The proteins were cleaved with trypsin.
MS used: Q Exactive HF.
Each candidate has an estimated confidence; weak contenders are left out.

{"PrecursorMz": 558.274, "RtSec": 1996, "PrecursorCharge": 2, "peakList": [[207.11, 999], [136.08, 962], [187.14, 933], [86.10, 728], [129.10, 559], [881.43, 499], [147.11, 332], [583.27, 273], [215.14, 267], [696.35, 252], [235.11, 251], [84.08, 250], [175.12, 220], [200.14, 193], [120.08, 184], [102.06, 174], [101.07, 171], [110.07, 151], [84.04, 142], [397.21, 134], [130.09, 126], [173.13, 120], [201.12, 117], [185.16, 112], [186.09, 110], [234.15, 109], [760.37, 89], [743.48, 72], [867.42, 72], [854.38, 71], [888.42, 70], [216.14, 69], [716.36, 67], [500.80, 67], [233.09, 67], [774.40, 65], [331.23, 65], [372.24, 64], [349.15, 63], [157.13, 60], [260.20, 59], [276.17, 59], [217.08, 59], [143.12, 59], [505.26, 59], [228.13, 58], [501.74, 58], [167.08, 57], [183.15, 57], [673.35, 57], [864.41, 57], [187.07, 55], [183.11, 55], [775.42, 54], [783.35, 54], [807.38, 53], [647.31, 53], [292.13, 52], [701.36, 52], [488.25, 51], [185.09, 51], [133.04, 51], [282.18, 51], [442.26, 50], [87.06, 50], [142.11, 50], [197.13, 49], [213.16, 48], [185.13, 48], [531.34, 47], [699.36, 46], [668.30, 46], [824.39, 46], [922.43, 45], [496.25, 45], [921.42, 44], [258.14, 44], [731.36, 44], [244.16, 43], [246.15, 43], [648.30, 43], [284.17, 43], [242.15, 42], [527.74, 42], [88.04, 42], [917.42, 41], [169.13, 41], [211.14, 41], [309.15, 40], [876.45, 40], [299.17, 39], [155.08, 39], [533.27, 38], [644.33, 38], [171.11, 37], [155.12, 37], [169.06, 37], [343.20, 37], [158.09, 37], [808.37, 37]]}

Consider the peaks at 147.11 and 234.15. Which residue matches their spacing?
A difference of 87.04 is observed; it matches serine (S), residue mass 87.03.

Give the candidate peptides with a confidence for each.
AYGQLGEYSK [confident]

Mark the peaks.
147.11 is y1, 234.15 is y2, 397.21 is y3, 583.27 is y5, 696.35 is y6, 881.43 is y8, 235.11 is b2, 292.13 is b3, 533.27 is b5, 129.10 is y1-H2O, 130.09 is y1-NH3, 807.38 is y7-NH3, 864.41 is y8-NH3, 207.11 is a2, 143.12 is int. LG-CO, 158.09 is int. GQ-CO, 169.06 is int. GE-H2O, 171.11 is int. LG, 186.09 is int. GQ, 187.07 is int. GE, 242.15 is int. QL, 299.17 is int. GQL, 349.15 is int. YGQ, 84.04 is E-H2O immonium, 84.08 is K-NH3 immonium, 86.10 is L/I immonium, 101.07 is Q immonium, 102.06 is E immonium, 136.08 is Y immonium

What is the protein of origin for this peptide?
Karst (A0A7M7Q6I3), residues 667 to 676; it is shared, with other genes numbering 2.

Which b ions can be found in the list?
b2, b3 and b5.